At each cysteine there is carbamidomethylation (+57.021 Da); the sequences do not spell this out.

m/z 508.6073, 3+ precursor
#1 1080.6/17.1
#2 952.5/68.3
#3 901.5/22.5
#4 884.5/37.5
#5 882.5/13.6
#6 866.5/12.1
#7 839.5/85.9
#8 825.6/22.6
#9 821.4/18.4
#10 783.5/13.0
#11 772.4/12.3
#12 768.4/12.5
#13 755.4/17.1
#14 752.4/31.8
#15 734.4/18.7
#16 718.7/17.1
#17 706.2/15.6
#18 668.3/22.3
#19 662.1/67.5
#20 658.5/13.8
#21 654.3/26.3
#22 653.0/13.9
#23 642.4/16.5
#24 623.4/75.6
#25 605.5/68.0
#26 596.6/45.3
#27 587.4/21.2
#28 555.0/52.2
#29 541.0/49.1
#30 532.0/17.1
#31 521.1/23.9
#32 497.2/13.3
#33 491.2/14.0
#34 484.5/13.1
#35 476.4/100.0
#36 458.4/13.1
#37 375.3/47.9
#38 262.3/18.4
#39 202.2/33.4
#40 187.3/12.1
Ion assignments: {"262.3": "y_2 +SR", "375.3": "y_3 +L", "476.4": "y_4 +T", "623.4": "y_5 +F", "752.4": "y_6 +E", "839.5": "y_7 +S", "952.5": "y_8 +L", "1080.6": "y_9 +K", "541.0": "y_9++", "605.5": "y_10++ +E", "662.1": "y_11++ +I", "202.2": "b_2 +SN", "772.4": "b_7", "901.5": "b_8 +E", "458.4": "y_4-H2O", "821.4": "y_7-H2O", "532.0": "y_9-H2O++", "653.0": "y_11-H2O++"}
Peptide: SNIEKLSEFTLSR (very strong)
Modifications: none | Monoisotopic mass: 1522.7991 Da | Precursor mass error: +0.6 ppm | Explained intensity: 63% | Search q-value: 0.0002 | Precursor neutral mass: 1522.800 Da | Order not fixed by the main ion series: S1-N2, S12-R13

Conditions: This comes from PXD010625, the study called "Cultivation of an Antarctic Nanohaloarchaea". Experimental condition: run type: fraction series; organism: Candidatus Nanohaloarchaeum antarcticus with Halorubrum lacusprofundi (enrichment co-culture); material: cells (whole cell protein extract); extract: SDS-PAGE gel slice, in-gel trypsin digest; fraction: gel slice 52-95 kDa. The protease here was trypsin. Data were collected on Orbitrap Fusion Lumos. Fragments were measured at unit resolution, so match them within 0.5 m/z.